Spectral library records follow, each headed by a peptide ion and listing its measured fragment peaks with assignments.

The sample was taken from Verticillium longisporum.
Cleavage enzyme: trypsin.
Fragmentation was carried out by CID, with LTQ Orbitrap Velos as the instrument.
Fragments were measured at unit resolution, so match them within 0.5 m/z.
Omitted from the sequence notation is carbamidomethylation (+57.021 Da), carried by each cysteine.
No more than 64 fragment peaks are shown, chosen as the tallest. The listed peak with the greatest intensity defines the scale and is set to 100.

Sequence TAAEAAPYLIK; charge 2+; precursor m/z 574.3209
173.05	8	b2
199.08	2	?
201.12	7	?
226.15	1	?
244.18	11	b3
260.28	3	y2
272.17	6	?
302.00	1	?
310.13	1	?
337.15	1	?
343.19	1	?
345.29	3	a4
355.18	9	b4-H2O or y3-H2O
373.23	22	y3 or b4
385.48	1	?
399.04	2	?
408.10	3	?
416.13	2	?
426.24	14	b5-H2O
444.17	24	b5
454.37	1	?
478.42	2	?
479.43	3	y9-H2O^2
480.20	1	?
488.28	27	y9^2
489.31	1	?
494.28	1	?
497.24	19	b6-H2O
511.44	3	?
512.56	2	?
514.01	1	?
515.32	23	b6
528.24	1	?
529.30	7	?
530.46	2	?
543.40	1	?
555.38	3	?
556.51	3	?
557.27	2	?
562.03	1	?
564.75	4	?
565.37	10	parent-H2O^2
566.01	1	?
592.49	2	?
633.49	53	y5
704.45	83	y6
705.25	2	y6 iso1
753.05	2	?
775.40	100	y7
886.55	1	?
887.58	1	?
888.50	7	b9
904.47	31	y8
957.76	1	?
975.51	64	y9
1001.45	17	b10
How sure: secure, 99%

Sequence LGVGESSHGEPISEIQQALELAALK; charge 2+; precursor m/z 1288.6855
739.38	12	a8
749.76	8	?
767.55	22	?
824.38	15	b9
840.47	11	?
910.76	14	?
925.32	8	a10
935.60	12	?
953.42	100	b10
954.47	25	b10 iso1
956.62	9	y9
974.30	12	?
1022.87	9	?
1031.58	17	b20^2
1051.91	9	?
1061.05	12	y20^2
1065.27	7	?
1067.28	14	?
1084.56	13	y10
1088.15	9	b21^2
1093.89	7	?
1102.81	10	?
1114.84	14	?
1123.72	9	b22^2
1137.34	7	?
1150.33	21	?
1154.50	23	?
1159.36	27	?
1163.58	37	b12
1164.49	7	b12 iso1
1197.45	17	?
1202.70	7	?
1203.79	19	y23^2
1206.66	7	b24-H2O^2
1215.92	9	?
1232.32	9	y24^2
1250.60	7	b13
1261.95	9	?
1265.05	11	?
1270.57	24	?
1271.31	24	?
1361.44	8	?
1379.65	25	b14
1380.74	10	b14 iso1
1413.73	23	y13
1414.74	11	y13 iso1
1492.67	19	b15
1493.78	8	b15 iso1
1506.61	7	?
1550.53	8	?
1620.75	17	b16
1623.10	13	?
1623.85	91	y15
1624.82	56	y15 iso1
1748.83	17	b17
1749.87	10	b17 iso1
1752.87	12	y16
1809.91	41	y17
1810.97	27	y17 iso1
1819.70	10	?
1932.91	18	b19
1933.91	9	b19 iso1
1947.16	12	y18
1948.08	7	y18 iso1
How sure: secure, 99%

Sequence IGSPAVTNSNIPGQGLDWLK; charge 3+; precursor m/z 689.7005
283.17	2	?
383.59	2	?
417.28	1	?
425.48	1	?
462.45	2	?
497.58	1	?
498.74	2	?
505.34	2	?
507.46	100	y9^2 or b6-H2O
509.89	1	?
513.99	1	?
518.70	10	b11-H2O^2
519.39	2	?
525.36	17	b6
527.69	32	b11^2
528.39	2	?
529.30	1	?
530.29	3	?
531.06	2	?
580.10	2	?
593.90	2	?
603.98	4	?
614.64	4	?
623.60	2	?
626.28	1	?
628.77	1	?
660.40	3	?
663.34	2	?
664.54	2	y12^2
666.04	1	?
667.57	4	?
669.28	3	?
671.42	4	?
672.44	5	?
674.59	4	y5
677.88	6	?
681.16	2	?
711.13	2	?
721.56	5	y13^2
731.53	5	y6
753.95	3	b16^2
760.62	1	?
771.93	27	y14^2
772.65	2	?
810.63	3	?
821.34	4	?
847.41	2	?
861.74	2	?
904.43	4	?
905.38	3	?
906.45	2	?
916.33	2	?
923.47	3	b10-H2O
931.47	2	?
941.45	18	b10
952.47	2	?
961.02	12	b19^2
995.78	2	?
1013.57	58	y9
1014.58	7	y9 iso1
1036.60	5	b11-H2O
1037.26	5	?
1054.50	36	b11
1055.34	2	b11 iso1
How sure: secure, 99%